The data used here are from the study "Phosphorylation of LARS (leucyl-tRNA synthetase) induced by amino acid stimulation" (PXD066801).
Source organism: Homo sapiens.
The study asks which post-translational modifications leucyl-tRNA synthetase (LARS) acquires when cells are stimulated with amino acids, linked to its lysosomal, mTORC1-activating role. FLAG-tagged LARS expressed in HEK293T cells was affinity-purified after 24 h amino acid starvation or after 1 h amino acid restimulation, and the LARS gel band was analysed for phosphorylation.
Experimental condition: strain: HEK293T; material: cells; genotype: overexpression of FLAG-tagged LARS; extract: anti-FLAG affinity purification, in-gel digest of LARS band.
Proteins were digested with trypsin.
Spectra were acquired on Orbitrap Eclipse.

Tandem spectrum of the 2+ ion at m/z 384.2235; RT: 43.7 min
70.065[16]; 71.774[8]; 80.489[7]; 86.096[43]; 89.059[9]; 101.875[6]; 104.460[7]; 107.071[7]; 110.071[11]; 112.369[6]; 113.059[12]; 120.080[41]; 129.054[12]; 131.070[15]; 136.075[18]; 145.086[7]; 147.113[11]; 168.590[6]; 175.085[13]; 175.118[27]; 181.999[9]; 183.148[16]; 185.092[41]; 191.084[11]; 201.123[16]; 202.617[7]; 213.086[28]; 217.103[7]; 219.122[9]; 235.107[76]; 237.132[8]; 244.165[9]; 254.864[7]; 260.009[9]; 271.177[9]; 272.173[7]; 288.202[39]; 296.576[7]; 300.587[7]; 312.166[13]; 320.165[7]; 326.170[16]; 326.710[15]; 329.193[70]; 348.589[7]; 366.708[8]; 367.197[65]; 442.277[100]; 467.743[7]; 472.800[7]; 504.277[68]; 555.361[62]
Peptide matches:
1. DPLLGPR - 99%
Mods: none
Formula: C34H58N10O10
Calculated monoisotopic mass: 766.4337 Da
Precursor error: -1.7 ppm
Intensity explained: 42%
Bond coverage: 6 of 6
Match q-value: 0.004
Source protein: Leucine--tRNA ligase, cytoplasmic (LARS1, Q9P2J5)
Observed mass: 766.432 Da
Specificity: one end was not made by the enzyme
Order not shown by the fragments: none
Assignments: immonium P = 70.065, immonium L/I = 86.096, y1+ = 175.118, a2+ = 185.092, b2+ = 213.086, y2+ = 272.173, y3-NH3+ = 312.166, b3+ = 326.170, y6++ = 326.710, y3+ = 329.193, y4+ = 442.277, y5+ = 555.361